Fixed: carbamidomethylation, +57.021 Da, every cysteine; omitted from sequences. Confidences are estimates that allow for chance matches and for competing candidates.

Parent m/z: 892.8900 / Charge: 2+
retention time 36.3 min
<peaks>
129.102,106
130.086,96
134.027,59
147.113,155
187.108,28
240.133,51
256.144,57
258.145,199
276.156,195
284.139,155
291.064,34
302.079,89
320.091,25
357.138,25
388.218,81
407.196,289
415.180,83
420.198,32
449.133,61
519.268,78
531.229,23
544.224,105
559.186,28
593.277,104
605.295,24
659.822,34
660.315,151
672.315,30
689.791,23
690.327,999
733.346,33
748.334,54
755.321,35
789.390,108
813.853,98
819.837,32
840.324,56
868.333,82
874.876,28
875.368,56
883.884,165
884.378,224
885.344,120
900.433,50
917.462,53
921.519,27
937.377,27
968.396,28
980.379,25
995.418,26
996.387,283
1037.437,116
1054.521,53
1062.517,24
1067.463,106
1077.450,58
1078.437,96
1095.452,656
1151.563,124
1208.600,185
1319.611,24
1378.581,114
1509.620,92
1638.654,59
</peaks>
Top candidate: GTCEQ[Deamidated]GPHQVPWMEK
ID confidence: very strong
Not ruled out: n/a
Elemental formula: C76H113N21O25S2
Matched intensity: 83%
Protein: Progranulin (GRN, P28799)
Organism: Homo sapiens
Precursor neutral mass: 1783.765 Da
Fragment assignments:
mz,ion
129.102,y1-H2O
130.086,y1-NH3
147.113,y1
256.144,internal PW-CO
258.145,y2-H2O
276.156,y2
284.139,internal PW
407.196,y3
415.180,internal PWM
420.198,internal GPHQ
544.224,internal PWME
559.186,b5-H2O
593.277,y4
660.315,y11-H2O^2
672.315,y5-H2O
689.791,b12^2
690.327,y5
755.321,b13^2
789.390,y6
813.853,y13^2
819.837,b14^2
840.324,a8
868.333,b8
883.884,parent-H2O^2
884.378,parent-NH3^2
900.433,y7-NH3
917.462,y7
996.387,b9
1054.521,y8
1067.463,a10
1077.450,b10-H2O
1078.437,b10-NH3
1095.452,b10
1151.563,y9
1208.600,y10
1319.611,y11-H2O
1378.581,b12
1509.620,b13
1638.654,b14

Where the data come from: The sample originates from Homo sapiens. Protein cleavage by trypsin. Fragment ions were generated by HCD.